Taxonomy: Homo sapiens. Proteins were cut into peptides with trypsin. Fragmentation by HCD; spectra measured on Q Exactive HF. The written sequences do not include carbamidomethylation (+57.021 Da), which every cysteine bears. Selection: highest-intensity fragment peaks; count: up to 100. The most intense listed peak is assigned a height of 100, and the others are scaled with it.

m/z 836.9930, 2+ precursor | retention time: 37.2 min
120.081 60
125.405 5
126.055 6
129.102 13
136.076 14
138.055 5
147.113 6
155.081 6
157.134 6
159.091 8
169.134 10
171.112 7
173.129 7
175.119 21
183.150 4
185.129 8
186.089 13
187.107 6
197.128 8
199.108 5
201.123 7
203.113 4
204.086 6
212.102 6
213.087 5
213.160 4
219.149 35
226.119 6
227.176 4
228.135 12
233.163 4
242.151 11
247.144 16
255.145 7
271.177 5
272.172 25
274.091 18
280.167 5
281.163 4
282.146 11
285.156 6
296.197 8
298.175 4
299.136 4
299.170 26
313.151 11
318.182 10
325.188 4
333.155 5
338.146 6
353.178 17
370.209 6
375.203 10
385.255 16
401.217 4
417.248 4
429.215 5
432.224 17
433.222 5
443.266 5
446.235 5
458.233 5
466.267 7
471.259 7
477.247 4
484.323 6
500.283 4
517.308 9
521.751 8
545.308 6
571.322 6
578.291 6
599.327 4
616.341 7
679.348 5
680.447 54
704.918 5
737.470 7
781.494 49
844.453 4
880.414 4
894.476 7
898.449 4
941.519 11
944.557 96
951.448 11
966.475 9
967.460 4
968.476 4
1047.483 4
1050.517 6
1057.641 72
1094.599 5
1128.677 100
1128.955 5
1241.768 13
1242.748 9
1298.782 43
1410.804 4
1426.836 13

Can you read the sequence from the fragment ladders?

The precursor ion (m/z 836.9930, charge 2+) has a neutral mass of 1671.971 Da.

y series (read from the C-terminus; start 19.018, water plus a proton):
y1 175.119: +156.101 = R
y2 272.172: +97.053 = P
y3 385.255: +113.083 = L/I
y4 484.323: +99.068 = V
y6 680.447: +196.124 = a gap that could be P + V
y7 781.494: +101.047 = T
y8 944.557: +163.063 = Y
y9 1057.641: +113.084 = L/I
y10 1128.677: +71.036 = A
y11 1241.768: +113.091 = L/I
y12 1298.782: +57.014 = G
y13 1426.836: +128.054 = Q
From the final y ion to the whole peptide (MH+): 246.14 = a gap that could be F + V

Beginning at a proton (1.007), read the b ions from the N-terminus:
b2 247.144: +246.137 = a gap that could be F + V
b3 375.203: +128.059 = Q
b4 432.224: +57.021 = G
b5 545.308: +113.084 = L/I
b6 616.341: +71.033 = A

These steps get as far as [246.137 Da]QGLALYT[196.124 Da]VLPR, leaving the gaps open. Leu and Ile weigh the same, so both are written L.

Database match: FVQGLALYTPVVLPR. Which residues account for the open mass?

FV accounts for the 246.137 gap (calc. 246.137).
PV accounts for the 196.124 gap (calc. 196.121).
Total: 1671.971 Da calculated, 1671.971 Da from the precursor.

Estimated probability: 0.99
Ions assigned: imm(F) 120.08; imm(Y) 136.08; int. LA-CO 157.13; int. PV-CO 169.13; int. GL 171.11; y1 175.12; int. LA 185.13; int. QG 186.09; int. PV 197.13; int. TP 199.11; int. VL 213.16; a2 219.15; int. VQ 228.14; int. GLA 242.15; b2 247.14; y2-NH3 255.15; y2 272.17; int. TPV-H2O 280.17; int. VQG 285.16; int. PVV 296.20; int. TPV 298.18; int. QGL 299.17; int. QGLA 370.21; b3 375.20; y3 385.26; b4 432.22; y4 484.32; b5 545.31; b6 616.34; y6 680.45; y13-H2O++ 704.92; y7 781.49; y8 944.56; y9 1057.64; y10 1128.68; y11 1241.77; y12 1298.78; y13 1426.84